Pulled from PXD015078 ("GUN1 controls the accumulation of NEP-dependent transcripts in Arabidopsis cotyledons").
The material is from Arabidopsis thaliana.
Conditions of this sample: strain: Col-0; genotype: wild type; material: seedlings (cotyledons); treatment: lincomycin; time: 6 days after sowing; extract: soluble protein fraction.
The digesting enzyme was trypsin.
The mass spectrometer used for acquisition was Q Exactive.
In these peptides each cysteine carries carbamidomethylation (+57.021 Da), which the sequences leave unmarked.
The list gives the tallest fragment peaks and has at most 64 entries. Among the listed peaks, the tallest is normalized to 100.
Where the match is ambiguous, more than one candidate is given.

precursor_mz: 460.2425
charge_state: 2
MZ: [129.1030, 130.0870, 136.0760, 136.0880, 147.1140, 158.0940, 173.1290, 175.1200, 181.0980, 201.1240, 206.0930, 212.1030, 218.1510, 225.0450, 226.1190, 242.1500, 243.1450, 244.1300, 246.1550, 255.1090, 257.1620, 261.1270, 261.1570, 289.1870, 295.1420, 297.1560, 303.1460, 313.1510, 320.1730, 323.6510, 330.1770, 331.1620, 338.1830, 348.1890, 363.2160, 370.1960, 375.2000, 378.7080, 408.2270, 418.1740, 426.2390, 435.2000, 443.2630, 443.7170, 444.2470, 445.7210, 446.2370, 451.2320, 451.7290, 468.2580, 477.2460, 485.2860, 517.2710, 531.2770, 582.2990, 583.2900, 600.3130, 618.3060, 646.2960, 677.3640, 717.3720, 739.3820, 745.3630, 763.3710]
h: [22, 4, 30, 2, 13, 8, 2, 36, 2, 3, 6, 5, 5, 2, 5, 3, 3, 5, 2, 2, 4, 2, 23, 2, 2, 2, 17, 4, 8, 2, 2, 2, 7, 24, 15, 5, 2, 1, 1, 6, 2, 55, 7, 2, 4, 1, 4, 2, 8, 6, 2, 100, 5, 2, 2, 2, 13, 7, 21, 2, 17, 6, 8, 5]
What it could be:
- YRDPNVR: 0.99
Chemical formula: C39H62N14O12 | Explained intensity: 64% | Bond coverage: 5 of 6 | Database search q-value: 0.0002
Interpreted peaks:
175.12 → y1
485.29 → y4
243.15 → y4^2
600.31 → y5
378.71 → y6^2
320.17 → b2
435.20 → b3
646.30 → b5
323.65 → b5^2
745.36 → b6
158.09 → y1-17
257.16 → y2-17
468.26 → y4-17
582.30 → y5-18
583.29 → y5-17
739.38 → y6-17
370.20 → y6-17^2
303.15 → b2-17
418.17 → b3-17
717.37 → a6
451.23 → precursor-18^2
451.73 → precursor-17^2
212.10 → int. PN
136.08 → Imm-Y